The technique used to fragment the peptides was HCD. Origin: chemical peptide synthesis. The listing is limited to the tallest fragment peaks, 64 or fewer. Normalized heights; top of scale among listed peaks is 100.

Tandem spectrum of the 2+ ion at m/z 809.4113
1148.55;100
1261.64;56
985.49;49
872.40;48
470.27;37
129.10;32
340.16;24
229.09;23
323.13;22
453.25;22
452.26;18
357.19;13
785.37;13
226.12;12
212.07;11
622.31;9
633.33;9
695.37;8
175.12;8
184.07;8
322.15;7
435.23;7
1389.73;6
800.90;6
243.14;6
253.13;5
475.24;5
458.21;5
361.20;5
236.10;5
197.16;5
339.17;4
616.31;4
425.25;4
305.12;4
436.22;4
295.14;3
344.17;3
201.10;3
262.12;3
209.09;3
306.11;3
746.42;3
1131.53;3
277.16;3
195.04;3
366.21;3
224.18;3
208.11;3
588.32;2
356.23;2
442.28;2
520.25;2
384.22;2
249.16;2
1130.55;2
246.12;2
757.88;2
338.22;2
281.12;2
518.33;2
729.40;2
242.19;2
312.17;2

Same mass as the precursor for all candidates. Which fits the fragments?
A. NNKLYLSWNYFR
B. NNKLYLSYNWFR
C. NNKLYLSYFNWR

C (NNKLYLSYFNWR).

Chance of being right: 0.99
Annotated peaks: {"1148.55": "y8", "1261.64": "y9", "985.49": "y7", "872.40": "y6", "470.27": "b4", "340.16": "b3-NH3", "229.09": "b2", "453.25": "b4-NH3", "452.26": "b4-H2O", "357.19": "b3", "785.37": "y5", "212.07": "b2-NH3", "622.31": "y4", "633.33": "b5", "695.37": "y10 2+", "175.12": "y1", "1389.73": "y10", "800.90": "precursor-NH3 2+", "243.14": "int. NK", "475.24": "y3", "458.21": "y3-NH3", "361.20": "y2", "616.31": "b5-NH3", "344.17": "y2-NH3", "201.10": "a2", "262.12": "int. FN", "746.42": "b6", "1131.53": "y8-NH3", "277.16": "int. LY", "356.23": "int. NKL", "442.28": "a4", "249.16": "int. LY-CO", "1130.55": "y8-H2O", "518.33": "int. KLYL", "729.40": "b6-NH3", "242.19": "int. KL"}